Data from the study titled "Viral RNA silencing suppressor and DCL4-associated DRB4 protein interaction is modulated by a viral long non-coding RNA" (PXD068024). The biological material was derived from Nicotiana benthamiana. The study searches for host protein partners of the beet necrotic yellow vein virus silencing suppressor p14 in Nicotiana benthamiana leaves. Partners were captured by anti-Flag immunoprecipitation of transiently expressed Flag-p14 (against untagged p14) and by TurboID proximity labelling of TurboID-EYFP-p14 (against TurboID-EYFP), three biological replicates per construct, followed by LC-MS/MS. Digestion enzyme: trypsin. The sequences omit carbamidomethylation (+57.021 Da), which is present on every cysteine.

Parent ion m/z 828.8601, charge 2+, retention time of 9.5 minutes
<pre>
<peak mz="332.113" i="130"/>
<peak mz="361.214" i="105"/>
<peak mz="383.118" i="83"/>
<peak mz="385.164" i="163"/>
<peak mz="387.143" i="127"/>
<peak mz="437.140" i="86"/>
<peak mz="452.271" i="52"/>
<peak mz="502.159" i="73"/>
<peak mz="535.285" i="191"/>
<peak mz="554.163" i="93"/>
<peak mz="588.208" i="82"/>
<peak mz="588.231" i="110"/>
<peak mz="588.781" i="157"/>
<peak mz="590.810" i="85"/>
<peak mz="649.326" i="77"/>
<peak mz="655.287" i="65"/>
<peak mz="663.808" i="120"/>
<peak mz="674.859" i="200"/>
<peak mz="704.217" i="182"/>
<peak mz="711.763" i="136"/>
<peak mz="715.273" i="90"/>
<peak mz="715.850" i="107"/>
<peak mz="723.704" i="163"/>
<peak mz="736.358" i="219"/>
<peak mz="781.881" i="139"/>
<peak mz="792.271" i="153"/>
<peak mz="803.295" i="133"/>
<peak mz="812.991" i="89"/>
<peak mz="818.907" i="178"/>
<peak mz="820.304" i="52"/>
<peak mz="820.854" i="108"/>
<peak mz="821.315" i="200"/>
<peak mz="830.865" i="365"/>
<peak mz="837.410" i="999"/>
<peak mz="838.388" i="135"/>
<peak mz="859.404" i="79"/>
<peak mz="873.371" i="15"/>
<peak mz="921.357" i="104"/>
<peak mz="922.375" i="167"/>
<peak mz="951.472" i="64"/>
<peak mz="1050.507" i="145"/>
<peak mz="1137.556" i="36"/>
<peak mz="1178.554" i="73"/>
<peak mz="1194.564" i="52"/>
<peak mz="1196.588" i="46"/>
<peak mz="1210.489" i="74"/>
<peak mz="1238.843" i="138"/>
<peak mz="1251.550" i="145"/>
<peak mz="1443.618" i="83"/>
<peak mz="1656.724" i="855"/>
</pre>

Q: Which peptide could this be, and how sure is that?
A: ESDMGSNVTSNSSSVR
Confidence: secure

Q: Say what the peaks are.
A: 332.113 = b3, 361.214 = y3, 502.159 = b5-H2O, 535.285 = y5, 588.781 = y12-H2O 2+, 649.326 = y6, 704.217 = b7-NH3, 736.358 = y7, 803.295 = b8-NH3, 820.304 = b8, 837.410 = y8, 921.357 = b9, 1050.507 = y10, 1137.556 = y11, 1194.564 = y12

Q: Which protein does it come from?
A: Oxygen-dependent coproporphyrinogen-III oxidase, chloroplastic (CPX, Q42946, Nicotiana tabacum), residues 76 to 91 (shared; other genes: 1).